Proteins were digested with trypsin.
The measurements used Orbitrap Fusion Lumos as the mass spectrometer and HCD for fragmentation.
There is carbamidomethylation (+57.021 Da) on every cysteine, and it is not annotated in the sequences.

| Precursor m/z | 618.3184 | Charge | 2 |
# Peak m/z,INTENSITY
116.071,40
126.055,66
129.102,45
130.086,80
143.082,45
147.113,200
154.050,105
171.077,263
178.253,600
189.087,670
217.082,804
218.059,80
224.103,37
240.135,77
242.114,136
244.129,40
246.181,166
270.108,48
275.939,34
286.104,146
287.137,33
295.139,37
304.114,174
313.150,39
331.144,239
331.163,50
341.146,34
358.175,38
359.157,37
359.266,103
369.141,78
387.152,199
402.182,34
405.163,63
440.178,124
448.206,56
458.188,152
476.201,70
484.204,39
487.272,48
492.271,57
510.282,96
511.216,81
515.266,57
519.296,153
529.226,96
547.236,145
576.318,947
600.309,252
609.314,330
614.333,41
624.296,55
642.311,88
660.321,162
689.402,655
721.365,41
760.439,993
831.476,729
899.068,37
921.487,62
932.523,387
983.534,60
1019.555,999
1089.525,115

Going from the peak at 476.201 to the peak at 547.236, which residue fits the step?
The residue mass of alanine (A) is 71.037, which matches the gap of 71.035.

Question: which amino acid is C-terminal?
Lysine [K].

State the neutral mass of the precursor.
1234.622 Da. Working: subtract the proton mass 1.00728 from the m/z, then multiply by 2.

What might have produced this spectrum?
#1 SESTAALGCLVK: 99%

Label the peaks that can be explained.
129.102 is y1-H2O, 130.086 is y1-NH3, 143.082 is int AA, 147.113 is y1, 189.087 is a2, 217.082 is b2, 218.059 is int GC, 244.129 is int TAA, 246.181 is y2, 286.104 is b3-H2O, 304.114 is b3, 331.144 is int LGC, 331.163 is int STAA, 359.266 is y3, 387.152 is b4-H2O, 402.182 is int ALGC, 405.163 is b4, 448.206 is a5, 458.188 is b5-H2O, 476.201 is b5, 510.282 is y10²⁺, 519.296 is y4, 529.226 is b6-H2O, 547.236 is b6, 576.318 is y5, 609.314 is p-H2O²⁺, 642.311 is b7-H2O, 660.321 is b7, 689.402 is y6, 760.439 is y7, 831.476 is y8, 932.523 is y9, 1019.555 is y10, 1089.525 is b11

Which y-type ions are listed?
y1, y2, y3, y4, y5, y6, y7, y8, y9 and y10.

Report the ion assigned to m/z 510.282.
What appears at m/z 510.282 is y10²⁺, namely the last 10 residues (STAALGCLVK), charge 2+.

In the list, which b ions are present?
b2, b3, b4, b5, b6, b7 and b11.